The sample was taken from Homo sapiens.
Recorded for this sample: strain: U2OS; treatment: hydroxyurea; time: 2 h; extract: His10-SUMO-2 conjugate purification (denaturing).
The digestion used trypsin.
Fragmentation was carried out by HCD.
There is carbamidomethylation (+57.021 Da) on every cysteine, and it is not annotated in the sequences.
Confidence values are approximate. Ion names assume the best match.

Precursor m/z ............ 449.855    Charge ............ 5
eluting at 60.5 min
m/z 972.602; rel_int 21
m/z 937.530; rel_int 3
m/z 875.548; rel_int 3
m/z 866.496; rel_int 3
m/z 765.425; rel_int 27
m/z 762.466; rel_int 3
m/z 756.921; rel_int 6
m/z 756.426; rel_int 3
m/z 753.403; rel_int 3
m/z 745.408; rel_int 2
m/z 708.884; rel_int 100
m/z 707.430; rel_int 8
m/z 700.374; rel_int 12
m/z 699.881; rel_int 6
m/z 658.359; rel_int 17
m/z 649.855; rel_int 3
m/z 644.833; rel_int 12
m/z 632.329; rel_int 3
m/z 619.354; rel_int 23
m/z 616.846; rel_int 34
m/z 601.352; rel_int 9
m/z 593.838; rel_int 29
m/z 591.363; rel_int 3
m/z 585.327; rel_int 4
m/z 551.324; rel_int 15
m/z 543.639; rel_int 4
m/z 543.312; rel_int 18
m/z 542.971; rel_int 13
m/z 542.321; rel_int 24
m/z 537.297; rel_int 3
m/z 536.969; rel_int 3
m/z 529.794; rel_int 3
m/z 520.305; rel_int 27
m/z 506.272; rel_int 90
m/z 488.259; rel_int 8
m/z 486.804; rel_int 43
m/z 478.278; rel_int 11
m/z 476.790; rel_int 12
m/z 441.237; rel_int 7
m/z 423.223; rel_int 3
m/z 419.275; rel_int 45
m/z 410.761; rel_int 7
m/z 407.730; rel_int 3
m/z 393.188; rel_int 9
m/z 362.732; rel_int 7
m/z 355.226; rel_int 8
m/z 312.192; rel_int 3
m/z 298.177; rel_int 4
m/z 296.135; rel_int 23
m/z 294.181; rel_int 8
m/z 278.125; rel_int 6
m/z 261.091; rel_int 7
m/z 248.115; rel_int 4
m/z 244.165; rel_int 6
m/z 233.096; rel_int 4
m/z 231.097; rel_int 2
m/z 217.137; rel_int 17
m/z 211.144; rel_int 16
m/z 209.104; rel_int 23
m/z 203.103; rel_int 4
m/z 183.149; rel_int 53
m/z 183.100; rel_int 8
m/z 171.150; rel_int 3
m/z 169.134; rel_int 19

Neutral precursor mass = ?
2244.239 Da, calculated as (m/z − 1.00728) × 5.

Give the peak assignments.
183.15: PI-CO internal | 203.10: TE-CO internal | 209.10: b2 | 211.14: PI internal | 231.10: TE internal | 244.17: y2 | 278.13: b3-H2O | 294.18: PIT-H2O internal | 296.14: b3 | 298.18: y3-NH3 | 312.19: PIT internal | 362.73: y6^2 | 393.19: b4 | 410.76: y7-NH3^2 | 419.28: y7^2 | 441.24: PITE internal | 476.79: y8^2 | 478.28: a5 | 488.26: b5-H2O | 506.27: b5 | 520.31: y9^2 | 542.97: y14^3 | 585.33: y10-NH3^2 | 591.36: a6 | 593.84: y10^2 | 619.35: b6 | 658.36: y11^2 | 699.88: y12-H2O^2 | 707.43: y6-NH3 | 708.88: y12^2 | 756.43: y13-H2O^2 | 756.92: y13-H2O^2+i | 765.43: y13^2

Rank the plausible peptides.
HASPILPITEFSDIPRRAPK
ID confidence: 99%
Competing matches: none close